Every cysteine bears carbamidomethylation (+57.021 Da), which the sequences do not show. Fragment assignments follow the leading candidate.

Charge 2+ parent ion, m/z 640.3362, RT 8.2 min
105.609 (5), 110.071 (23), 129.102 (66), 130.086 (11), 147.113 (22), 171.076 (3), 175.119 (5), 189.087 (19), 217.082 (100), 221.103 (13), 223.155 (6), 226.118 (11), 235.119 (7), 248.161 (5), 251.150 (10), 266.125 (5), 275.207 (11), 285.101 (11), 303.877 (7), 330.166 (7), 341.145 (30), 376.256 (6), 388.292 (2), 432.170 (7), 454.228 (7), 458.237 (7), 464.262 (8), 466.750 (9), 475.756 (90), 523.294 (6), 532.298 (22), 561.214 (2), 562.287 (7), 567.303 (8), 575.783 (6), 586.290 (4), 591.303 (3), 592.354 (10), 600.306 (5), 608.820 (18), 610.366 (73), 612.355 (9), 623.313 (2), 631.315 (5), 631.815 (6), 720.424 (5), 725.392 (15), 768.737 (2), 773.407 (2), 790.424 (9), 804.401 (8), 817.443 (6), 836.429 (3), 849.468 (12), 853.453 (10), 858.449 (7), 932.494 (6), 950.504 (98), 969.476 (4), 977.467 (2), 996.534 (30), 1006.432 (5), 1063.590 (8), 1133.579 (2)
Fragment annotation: {"imm H": 110.071, "y1-H2O+": 129.102, "y1-NH3+": 130.086, "y1+": 147.113, "a2+": 189.087, "b2+": 217.082, "int PQ": 226.118, "int PH": 235.119, "y2+": 275.207, "b3+": 330.166, "int PQD": 341.145, "y3+": 376.256, "int LPQD": 454.228, "int PHTK": 464.262, "y8-H2O++": 466.750, "y8++": 475.756, "y9-H2O++": 523.294, "y9++": 532.298, "y5-H2O+": 592.354, "y5+": 610.366, "y6+": 725.392, "y7-NH3+": 836.429, "y7+": 853.453, "y8-H2O+": 932.494, "y8+": 950.504, "y9+": 1063.590}
Top candidate: SELPQDPHTKK
Certainty: 99%
Competing matches: n/a
Mods: none
Calculated monoisotopic mass: 1278.6568 Da
Precursor error: +0.8 ppm
Backbone bonds with an ion: 8 of 10
Organism: Homo sapiens
Precursor neutral mass: 1278.658 Da

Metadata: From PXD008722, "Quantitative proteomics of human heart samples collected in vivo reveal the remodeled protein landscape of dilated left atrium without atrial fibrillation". The sample derives from Homo sapiens. The peptides come from proteins digested with trypsin. The measurements used Q Exactive as the mass spectrometer and HCD for fragmentation.